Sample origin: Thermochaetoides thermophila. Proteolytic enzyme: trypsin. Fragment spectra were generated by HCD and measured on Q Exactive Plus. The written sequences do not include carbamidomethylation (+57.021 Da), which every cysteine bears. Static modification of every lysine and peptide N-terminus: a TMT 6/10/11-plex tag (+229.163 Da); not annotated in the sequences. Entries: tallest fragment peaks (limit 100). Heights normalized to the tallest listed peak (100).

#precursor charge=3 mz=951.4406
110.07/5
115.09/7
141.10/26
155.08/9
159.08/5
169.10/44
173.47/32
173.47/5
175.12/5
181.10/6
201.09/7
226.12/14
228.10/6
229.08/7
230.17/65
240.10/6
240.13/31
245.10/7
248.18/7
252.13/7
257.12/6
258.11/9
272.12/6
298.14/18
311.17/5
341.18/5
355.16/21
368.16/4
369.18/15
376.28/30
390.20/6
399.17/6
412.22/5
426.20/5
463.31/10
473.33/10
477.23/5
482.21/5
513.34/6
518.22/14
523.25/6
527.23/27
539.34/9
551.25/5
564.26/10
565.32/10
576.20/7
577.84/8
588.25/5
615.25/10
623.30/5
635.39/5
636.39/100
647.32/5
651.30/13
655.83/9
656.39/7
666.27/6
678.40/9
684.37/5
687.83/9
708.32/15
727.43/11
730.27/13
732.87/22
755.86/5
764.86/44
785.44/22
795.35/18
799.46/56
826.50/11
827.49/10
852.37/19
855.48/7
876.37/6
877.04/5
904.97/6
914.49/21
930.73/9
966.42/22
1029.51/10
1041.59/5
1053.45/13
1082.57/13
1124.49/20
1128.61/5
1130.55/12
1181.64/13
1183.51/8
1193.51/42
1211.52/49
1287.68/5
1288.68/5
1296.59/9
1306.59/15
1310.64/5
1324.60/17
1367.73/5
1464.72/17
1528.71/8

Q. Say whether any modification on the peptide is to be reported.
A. Yes, it carries oxidation on M16.

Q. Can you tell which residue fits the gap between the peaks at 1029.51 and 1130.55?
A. That is a gap of 101.04, so it matches threonine (T) (residue mass 101.05).

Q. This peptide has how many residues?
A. Its length is 23 residues.

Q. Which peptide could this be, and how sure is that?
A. CSSSGSGNSASIPGPM[Oxidation]TDDYPYK
Confidence in the match: secure, 99%

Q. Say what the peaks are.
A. 155.08 is int(PG); 159.08 is int(SA); 230.17 is tag ion; 245.10 is int(PM[Oxidation]); 252.13 is int(PGP); 376.28 is y1; 390.20 is b1; 399.17 is int(PGPM[Oxidation]); 477.23 is b2; 539.34 is y2; 564.26 is b3; 576.20 is int(PM[Oxidation]TDD); 615.25 is int(PGPM[Oxidation]TD); 623.30 is a4; 636.39 is y3; 651.30 is b4; 655.83 is y9-CH4SO++; 687.83 is y9++; 708.32 is b5; 732.87 is y11-CH4SO++; 755.86 is y11-H2O++; 764.86 is y11++; 795.35 is b6; 799.46 is y4; 852.37 is b7; 914.49 is y5; 966.42 is b8; 1029.51 is y6; 1053.45 is b9; 1124.49 is b10; 1130.55 is y7; 1193.51 is b11-H2O; 1211.52 is b11; 1306.59 is b12-H2O; 1310.64 is y9-CH4SO; 1324.60 is b12; 1464.72 is y11-CH4SO; 1528.71 is y11

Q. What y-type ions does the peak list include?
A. y1, y2, y3, y4, y5, y6, y7, y9 and y11.

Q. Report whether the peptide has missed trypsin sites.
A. No missed cleavages.